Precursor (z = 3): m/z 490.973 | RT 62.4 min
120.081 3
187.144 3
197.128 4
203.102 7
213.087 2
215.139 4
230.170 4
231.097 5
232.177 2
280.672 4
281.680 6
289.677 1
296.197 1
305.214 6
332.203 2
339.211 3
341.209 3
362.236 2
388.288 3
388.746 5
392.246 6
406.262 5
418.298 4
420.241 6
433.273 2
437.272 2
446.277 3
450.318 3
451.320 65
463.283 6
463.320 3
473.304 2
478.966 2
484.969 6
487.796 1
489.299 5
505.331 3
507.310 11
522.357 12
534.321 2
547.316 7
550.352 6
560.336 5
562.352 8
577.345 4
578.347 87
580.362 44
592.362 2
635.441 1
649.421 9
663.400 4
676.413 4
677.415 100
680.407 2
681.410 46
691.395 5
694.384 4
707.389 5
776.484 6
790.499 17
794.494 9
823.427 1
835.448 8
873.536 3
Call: [TMTpro]-TTAVLTEK[TMTpro] - 0.99
Chemical formula: C53[13C]14H117N11[15N]4O20
Calculated monoisotopic mass: 1469.8950 Da
Backbone bonds with an ion: 7 of 7
Species: Homo sapiens
Neutral mass: 1469.897 Da
Peaks accounted for: {"int LT-CO": 187.144, "int LT-H2O": 197.128, "int TE-CO": 203.102, "int TE-H2O": 213.087, "int LT": 215.139, "int TE": 231.097, "y2-H2O²⁺": 281.680, "whole tag": 305.214, "y3-H2O²⁺": 332.203, "y3²⁺": 341.209, "y4-H2O²⁺": 388.746, "b1": 406.262, "y1": 451.320, "precursor-H2O³⁺": 484.969, "b2-H2O": 489.299, "b2": 507.310, "a3": 550.352, "b3-H2O": 560.336, "y2-H2O": 562.352, "b3": 578.347, "y2": 580.362, "a4": 649.421, "y3-H2O": 663.400, "b4": 677.415, "y3": 681.410, "y4-H2O": 776.484, "b5": 790.499, "y4": 794.494, "b6-H2O": 873.536}

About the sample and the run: The sample derives from Homo sapiens. Experimental condition: strain: GSC456; material: glioblastoma stem cells; health: glioblastoma; fraction: 04. The enzyme used for digestion was trypsin. Tandem mass spectra were obtained on Orbitrap Fusion Lumos by means of HCD fragmentation.